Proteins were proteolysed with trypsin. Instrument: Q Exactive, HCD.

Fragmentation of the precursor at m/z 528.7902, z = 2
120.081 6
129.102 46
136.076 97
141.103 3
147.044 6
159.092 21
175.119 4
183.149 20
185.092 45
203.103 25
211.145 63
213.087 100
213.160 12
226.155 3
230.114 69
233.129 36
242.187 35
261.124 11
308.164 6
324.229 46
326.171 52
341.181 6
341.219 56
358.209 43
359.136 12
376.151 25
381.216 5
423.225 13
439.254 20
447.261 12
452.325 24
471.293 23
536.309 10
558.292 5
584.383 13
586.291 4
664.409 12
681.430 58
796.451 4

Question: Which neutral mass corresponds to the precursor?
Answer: The neutral mass is 1055.566 Da, from (m/z − 1.00728) × 2.

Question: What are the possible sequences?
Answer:
1. YPDPLIKPN	very strong

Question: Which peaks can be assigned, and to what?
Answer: 136.08 -> Y immonium | 183.15 -> internal-PL-28 | 211.15 -> internal-PL | 213.09 -> y2-17 | 226.16 -> internal-KP | 230.11 -> y2 | 233.13 -> a2 | 242.19 -> internal-IK | 261.12 -> b2 | 324.23 -> internal-PLI | 326.17 -> internal-DPL | 341.18 -> y3-17 | 341.22 -> y6^2 | 358.21 -> y3 | 376.15 -> b3 | 423.23 -> internal-PDPL | 439.25 -> internal-DPLI | 447.26 -> y8^2 | 452.33 -> internal-PLIK | 471.29 -> y4 | 536.31 -> internal-PDPLI | 558.29 -> a5 | 584.38 -> y5 | 586.29 -> b5 | 664.41 -> y6-17 | 681.43 -> y6 | 796.45 -> y7

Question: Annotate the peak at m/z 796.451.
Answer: The signal at m/z 796.451 is annotated y7: the last 7 residues (DPLIKPN), charge 1+.

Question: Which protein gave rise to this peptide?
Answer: Small ribosomal subunit protein eS4z (RPS4A, Q93VH9), residues 149 to 157; number of other genes with the same peptide: 9.

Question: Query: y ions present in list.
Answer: y2, y3, y4, y5, y6, y7 and y8.